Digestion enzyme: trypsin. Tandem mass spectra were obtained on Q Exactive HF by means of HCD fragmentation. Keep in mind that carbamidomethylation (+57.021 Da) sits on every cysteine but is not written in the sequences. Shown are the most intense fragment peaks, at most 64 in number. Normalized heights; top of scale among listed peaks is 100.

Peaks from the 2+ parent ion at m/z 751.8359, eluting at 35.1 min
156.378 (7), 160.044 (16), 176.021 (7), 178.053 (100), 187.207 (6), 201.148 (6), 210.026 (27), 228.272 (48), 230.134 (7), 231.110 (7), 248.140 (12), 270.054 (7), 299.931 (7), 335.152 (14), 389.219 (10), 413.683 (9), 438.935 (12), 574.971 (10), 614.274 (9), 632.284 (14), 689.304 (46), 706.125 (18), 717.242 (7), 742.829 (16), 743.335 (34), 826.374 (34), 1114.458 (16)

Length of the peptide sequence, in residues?
The peptide has 12 residues.

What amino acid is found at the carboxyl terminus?
R, that is, arginine.

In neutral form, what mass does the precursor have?
Subtract 1.00728 from the m/z and multiply the result by 2: 1501.657 Da.

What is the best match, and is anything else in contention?
1. QFLCQHGPAECR: very strong, 99%

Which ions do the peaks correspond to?
248.14: a_2; 335.15: y_2; 389.22: b_3; 413.68: y_7^2; 614.27: y_10^2; 632.28: y_5; 689.30: y_6; 742.83: precursor-H2O^2; 743.34: precursor-NH3^2; 826.37: y_7; 1114.46: y_9

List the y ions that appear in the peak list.
y2, y5, y6, y7, y9 and y10.

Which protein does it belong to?
GILT-like protein 1 (LOC112464403, A0A6J1QXS6, Temnothorax curvispinosus), residues 94 to 105 (shared; other genes: 1).

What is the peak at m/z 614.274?
At m/z 614.274: y_10^2, corresponding to the last 10 residues (LCQHGPAECR), charge 2+.